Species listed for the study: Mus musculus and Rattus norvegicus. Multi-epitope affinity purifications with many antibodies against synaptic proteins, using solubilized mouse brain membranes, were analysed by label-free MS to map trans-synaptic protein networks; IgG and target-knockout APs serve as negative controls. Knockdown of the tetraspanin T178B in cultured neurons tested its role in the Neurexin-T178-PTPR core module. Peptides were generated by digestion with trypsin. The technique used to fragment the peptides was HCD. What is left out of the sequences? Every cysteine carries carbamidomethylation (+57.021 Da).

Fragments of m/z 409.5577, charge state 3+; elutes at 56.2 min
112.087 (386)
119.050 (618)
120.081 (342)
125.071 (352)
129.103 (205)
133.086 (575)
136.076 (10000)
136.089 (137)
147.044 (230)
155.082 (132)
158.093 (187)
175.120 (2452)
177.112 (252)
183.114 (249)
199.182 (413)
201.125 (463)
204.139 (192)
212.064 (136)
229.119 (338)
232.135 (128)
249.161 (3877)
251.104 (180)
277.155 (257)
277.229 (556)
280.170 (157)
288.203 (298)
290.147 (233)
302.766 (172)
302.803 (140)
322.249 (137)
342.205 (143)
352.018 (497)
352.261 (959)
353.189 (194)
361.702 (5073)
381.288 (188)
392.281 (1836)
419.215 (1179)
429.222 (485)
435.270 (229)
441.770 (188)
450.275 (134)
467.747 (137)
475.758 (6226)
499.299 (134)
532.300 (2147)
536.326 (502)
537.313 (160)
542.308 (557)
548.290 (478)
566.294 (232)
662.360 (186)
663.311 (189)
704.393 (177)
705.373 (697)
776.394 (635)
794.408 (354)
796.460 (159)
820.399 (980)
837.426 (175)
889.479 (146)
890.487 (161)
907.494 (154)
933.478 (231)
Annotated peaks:
m/z 112.09: imm(R-NH3)
m/z 136.08: imm(Y)
m/z 158.09: y1-NH3+
m/z 175.12: y1+
m/z 201.13: internal-LD-CO
m/z 229.12: internal-LD
m/z 249.16: a2+
m/z 277.16: b2+
m/z 280.17: y4++
m/z 290.15: y2+
m/z 342.21: internal-ILD
m/z 353.19: y5-NH3++
m/z 361.70: y5++
m/z 419.22: y6++
m/z 429.22: y3-NH3+
m/z 475.76: y7++
m/z 532.30: y8++
m/z 542.31: y4-NH3+
m/z 704.39: y5-H2O+
m/z 705.37: y5-NH3+
m/z 820.40: y6-NH3+
m/z 837.43: y6+
m/z 933.48: y7-NH3+
Proposed peptides:
  YILDYLRDR 0.99
Monoisotopic mass: 1225.6455 Da | Matched intensity: 74% | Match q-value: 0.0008 | Measured neutral mass: 1225.651 Da | Residues whose order the peaks leave open: L6-R7